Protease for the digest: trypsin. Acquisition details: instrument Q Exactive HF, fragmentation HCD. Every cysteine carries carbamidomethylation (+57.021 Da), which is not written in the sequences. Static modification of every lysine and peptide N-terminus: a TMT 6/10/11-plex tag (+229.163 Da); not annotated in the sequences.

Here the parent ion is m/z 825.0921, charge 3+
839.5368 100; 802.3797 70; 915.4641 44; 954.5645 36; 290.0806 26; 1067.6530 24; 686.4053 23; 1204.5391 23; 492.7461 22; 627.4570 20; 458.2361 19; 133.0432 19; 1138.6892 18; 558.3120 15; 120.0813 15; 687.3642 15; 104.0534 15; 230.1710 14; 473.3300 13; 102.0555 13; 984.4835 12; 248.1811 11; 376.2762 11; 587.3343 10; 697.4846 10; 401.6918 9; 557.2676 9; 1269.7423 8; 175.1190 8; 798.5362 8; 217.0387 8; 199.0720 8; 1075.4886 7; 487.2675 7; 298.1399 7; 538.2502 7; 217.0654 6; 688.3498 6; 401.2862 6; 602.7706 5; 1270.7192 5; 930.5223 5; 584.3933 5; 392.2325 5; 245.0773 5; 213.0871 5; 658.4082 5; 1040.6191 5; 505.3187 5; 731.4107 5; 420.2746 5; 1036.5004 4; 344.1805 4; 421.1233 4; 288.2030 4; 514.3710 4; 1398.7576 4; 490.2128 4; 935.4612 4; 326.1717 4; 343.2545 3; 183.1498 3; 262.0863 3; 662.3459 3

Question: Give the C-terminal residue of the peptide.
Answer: R, that is, arginine.

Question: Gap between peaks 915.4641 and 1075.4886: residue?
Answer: The residue matching the gap of 160.0245 is cysteine (C) with carbamidomethylation, residue mass 160.0306.

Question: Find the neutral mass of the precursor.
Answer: 2472.254 Da, from (m/z − 1.00728) × 3.

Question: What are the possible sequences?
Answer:
#1 GEAAEDLCEMALDPDLLLLR (prob. 99%)

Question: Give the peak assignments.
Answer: 102.0555 = imm(E) | 104.0534 = imm(M) | 133.0432 = imm(C(cam)) | 175.1190 = y1 | 213.0871 = int DP | 230.1710 = cleaved tag | 245.0773 = int ED | 262.0863 = int CE-CO | 288.2030 = y2 | 290.0806 = int CE | 326.1717 = int LDP | 401.2862 = y3 | 420.2746 = y7++ | 421.1233 = int CEM | 487.2675 = b3 | 514.3710 = y4 | 558.3120 = b4 | 627.4570 = y5 | 687.3642 = b5 | 802.3797 = b6 | 839.5368 = y7 | 915.4641 = b7 | 954.5645 = y8 | 1067.6530 = y9 | 1075.4886 = b8 | 1138.6892 = y10 | 1204.5391 = b9 | 1269.7423 = y11 | 1398.7576 = y12

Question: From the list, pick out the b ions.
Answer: b3, b4, b5, b6, b7, b8 and b9.